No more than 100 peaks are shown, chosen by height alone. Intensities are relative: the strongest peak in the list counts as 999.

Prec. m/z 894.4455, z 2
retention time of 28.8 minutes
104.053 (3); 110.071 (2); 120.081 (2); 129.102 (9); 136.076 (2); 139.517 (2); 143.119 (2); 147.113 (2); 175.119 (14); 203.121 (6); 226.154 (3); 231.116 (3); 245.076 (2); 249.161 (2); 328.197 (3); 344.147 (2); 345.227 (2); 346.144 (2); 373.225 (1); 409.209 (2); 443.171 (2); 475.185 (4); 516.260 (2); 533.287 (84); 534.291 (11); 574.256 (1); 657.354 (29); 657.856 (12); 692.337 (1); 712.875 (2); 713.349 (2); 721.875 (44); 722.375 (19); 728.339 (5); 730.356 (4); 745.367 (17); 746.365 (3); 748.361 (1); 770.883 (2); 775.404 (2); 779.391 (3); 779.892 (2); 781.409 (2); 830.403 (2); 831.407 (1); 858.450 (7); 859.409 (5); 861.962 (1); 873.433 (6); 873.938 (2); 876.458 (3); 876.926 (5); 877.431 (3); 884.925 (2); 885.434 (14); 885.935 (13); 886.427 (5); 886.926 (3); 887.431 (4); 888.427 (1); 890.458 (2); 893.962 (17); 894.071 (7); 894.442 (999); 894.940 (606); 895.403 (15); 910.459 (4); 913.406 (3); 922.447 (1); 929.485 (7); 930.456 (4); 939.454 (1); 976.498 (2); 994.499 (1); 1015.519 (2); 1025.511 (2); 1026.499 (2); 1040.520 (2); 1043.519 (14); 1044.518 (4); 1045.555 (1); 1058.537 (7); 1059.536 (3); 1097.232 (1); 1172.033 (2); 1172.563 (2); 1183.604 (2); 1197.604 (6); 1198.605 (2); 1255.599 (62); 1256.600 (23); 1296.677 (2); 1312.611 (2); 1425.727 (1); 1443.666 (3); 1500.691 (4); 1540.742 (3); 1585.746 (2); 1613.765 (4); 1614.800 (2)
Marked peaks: y_1 = 175.119 | y_3 = 345.227 | y_5 = 533.287 | y_7 = 745.367 | y_8 = 858.450 | y_9 = 929.485 | y_10 = 1058.537 | y_12^2+ = 657.354 | y_13^2+ = 721.875 | y_14^2+ = 779.391 | b_2 = 231.116 | b_3 = 346.144 | b_4 = 475.185 | b_5 = 574.256 | b_6 = 730.356 | b_7 = 859.409 | b_9 = 1043.519 | b_11 = 1255.599 | b_12 = 1312.611 | b_13 = 1443.666 | b_14 = 1500.691 | b_15 = 1613.765 | y_3-17 = 328.197 | y_5-17 = 516.260 | y_7-17 = 728.339 | y_10-18 = 1040.520 | y_11-17 = 1197.604 | y_12-17 = 1296.677 | y_13-17 = 1425.727 | y_13-18^2+ = 712.875 | y_14-17 = 1540.742 | y_14-17^2+ = 770.883 | b_8-17 = 913.406 | b_9-18 = 1025.511 | b_9-17 = 1026.499 | a_2 = 203.121 | a_7 = 831.407 | a_9 = 1015.519 | precursor-18^2+ = 885.434 | precursor^2+ = 894.442 | internal-DE = 245.076 | internal-VDE = 344.147 | immonium M = 104.053 | y_5 isotope = 534.291 | y_12^2+ isotope = 657.856 | y_13^2+ isotope = 722.375 | y_7 isotope = 746.365 | y_14^2+ isotope = 779.892 | precursor-18^2+ isotope = 885.935 | precursor^2+ isotope = 894.940 | b_9 isotope = 1044.518 | y_10 isotope = 1059.536 | y_11-17 isotope = 1198.605 | b_11 isotope = 1256.600
Ranked matches:
#1 MVDEVREALPDGMGIR (firm)
Modified residues: none
Chemical formula: C74H126N22O25S2
Calculated monoisotopic mass: 1786.8706 Da
Precursor mass error: +3.3 ppm
Neutral mass: 1786.876 Da
Residues the ladder does not order: M1-V2, P10-D11

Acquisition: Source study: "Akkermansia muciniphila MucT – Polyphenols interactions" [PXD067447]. The biological material was derived from Akkermansia muciniphila ATCC BAA-835. Sample details: strain: MucT (ATCC BAA-835); material: cells; medium: basal medium; treatment: vehicle control; time: 12 h. Peptides were generated by digestion with trypsin. Instrument used: Orbitrap Exploris 480. Fragmentation used: HCD.